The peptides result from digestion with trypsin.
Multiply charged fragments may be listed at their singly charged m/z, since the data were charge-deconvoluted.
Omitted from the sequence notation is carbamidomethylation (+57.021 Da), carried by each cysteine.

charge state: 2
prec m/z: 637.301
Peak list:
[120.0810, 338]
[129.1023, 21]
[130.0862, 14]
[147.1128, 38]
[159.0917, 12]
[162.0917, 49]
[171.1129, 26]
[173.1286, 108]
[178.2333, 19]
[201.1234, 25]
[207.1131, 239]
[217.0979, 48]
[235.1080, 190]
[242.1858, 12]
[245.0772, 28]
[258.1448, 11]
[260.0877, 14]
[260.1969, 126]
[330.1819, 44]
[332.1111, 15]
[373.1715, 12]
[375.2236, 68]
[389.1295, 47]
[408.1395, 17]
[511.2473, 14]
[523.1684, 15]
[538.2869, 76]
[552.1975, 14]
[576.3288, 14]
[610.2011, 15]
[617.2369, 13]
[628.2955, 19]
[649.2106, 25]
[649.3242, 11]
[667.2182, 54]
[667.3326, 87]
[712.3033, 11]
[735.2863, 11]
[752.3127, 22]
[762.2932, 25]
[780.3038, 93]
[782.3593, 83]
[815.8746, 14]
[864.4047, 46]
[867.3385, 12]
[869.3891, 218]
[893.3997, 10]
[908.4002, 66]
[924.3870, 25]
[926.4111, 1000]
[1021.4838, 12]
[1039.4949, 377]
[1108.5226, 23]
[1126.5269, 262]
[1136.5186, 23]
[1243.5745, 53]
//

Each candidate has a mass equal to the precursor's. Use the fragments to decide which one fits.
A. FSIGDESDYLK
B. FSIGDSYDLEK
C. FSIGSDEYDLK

Chosen: C (FSIGSDEYDLK). Matched b and y ion counts: 8 for A, 7 for B and 11 for C.

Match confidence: 99%
Fragment ions: y(1) +K at 147.1128 | y(2) +L at 260.1969 | y(3) +D at 375.2236 | y(4) +Y at 538.2869 | y(5) +E at 667.3326 | y(6) +D at 782.3593 | y(7) +S at 869.3891 | y(8) +G at 926.4111 | y(9) +I at 1039.4949 | y(10) +S at 1126.5269 | b(2) +FS at 235.1080 | y(1)-18 at 129.1023 | y(1)-17 at 130.0862 | y(2)-18 at 242.1858 | y(5)-18 at 649.3242 | y(8)-18 at 908.4002 | y(9)-18 at 1021.4838 | y(9)-18^2 at 511.2473 | y(10)-18 at 1108.5226 | b(2)-18 at 217.0979 | b(3)-18 at 330.1819 | a(2) at 207.1131 | parent-18^2 at 628.2955 | internal IG at 171.1129 | internal SI-28 at 173.1286 | internal SI at 201.1234 | internal DE at 245.0772 | internal SIG at 258.1448 | internal GSD at 260.0877 | internal SDE at 332.1111 | internal IGSD at 373.1715 | internal GSDE at 389.1295 | internal DEY at 408.1395 | internal DEYD at 523.1684 | Imm-F at 120.0810